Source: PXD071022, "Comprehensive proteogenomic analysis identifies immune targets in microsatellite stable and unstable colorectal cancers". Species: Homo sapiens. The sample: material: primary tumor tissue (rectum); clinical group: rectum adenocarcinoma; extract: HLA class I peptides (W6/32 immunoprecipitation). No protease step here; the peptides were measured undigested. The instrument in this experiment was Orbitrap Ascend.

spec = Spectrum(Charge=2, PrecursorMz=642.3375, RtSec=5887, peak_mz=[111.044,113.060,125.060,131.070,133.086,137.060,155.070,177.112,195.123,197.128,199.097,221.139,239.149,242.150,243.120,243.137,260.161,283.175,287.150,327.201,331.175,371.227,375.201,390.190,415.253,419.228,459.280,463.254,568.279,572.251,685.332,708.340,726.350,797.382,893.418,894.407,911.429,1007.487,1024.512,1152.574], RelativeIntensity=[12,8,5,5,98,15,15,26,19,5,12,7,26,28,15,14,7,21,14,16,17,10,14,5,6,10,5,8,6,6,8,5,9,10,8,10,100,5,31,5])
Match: LPEPMGTANIQL (confidence 99%)
Share of listed intensity explained: 39%
Protein match: Basigin (BSG, P35613)
Species: Homo sapiens
Neutral mass: 1282.660 Da
Annotation:
- 242.150: y2-H2O
- 243.137: y2-NH3
- 260.161: y2
- 419.228: b4-H2O
- 568.279: b5
- 572.251: int. PMGTAN
- 708.340: b7-H2O
- 726.350: b7
- 797.382: b8
- 893.418: b9-H2O
- 894.407: b9-NH3
- 911.429: b9
- 1007.487: b10-NH3
- 1024.512: b10
- 1152.574: b11